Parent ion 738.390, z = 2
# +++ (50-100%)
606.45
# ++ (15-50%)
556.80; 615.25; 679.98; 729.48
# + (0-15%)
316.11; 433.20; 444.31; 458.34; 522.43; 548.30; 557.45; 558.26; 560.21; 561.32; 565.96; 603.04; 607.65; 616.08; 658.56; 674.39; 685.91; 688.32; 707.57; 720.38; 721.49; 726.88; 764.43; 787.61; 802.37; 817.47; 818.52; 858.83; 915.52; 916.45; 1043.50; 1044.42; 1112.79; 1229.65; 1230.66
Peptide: [TMT6plex]-AQMNQIQSVEV 0.98
Monoisotopic mass: 1474.7653 Da
Backbone bonds with an ion: 4 of 10
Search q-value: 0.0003
Source protein: Isoform 2 of Ephrin type-B receptor 2 (EPHB2, P29323-2)
Location: 976-986
Assignments: 433.20: y4 | 560.21: b3 | 561.32: y5 | 729.48: precursor-H2O++ | 915.52: b6 | 1043.50: b7 | 1044.42: b7 isotope | 1229.65: b9 | 1230.66: b9 isotope

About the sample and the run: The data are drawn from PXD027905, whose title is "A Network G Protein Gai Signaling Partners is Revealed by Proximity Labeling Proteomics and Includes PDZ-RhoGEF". The sample was obtained from Homo sapiens. Protease used: trypsin. Instrument: Orbitrap Fusion, CID. Expect fragment mass errors of up to 0.5 m/z.